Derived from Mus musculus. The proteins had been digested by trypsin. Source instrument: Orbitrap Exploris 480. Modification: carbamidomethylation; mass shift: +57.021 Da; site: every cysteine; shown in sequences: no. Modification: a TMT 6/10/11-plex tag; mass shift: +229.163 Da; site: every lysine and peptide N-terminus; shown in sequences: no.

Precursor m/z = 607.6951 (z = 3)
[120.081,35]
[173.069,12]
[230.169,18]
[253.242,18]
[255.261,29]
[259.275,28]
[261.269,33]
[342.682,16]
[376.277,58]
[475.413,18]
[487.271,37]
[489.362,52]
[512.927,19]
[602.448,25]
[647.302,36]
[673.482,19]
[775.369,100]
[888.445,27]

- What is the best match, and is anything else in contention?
  DAACQIFLAILK
ID confidence: confident, 99%

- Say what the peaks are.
  775.369 b5, 376.277 y1, 489.362 y2, 487.271 b3, 647.302 b4, 120.081 immonium F, 888.445 b6, 602.448 y3, 673.482 y4, 230.169 whole tag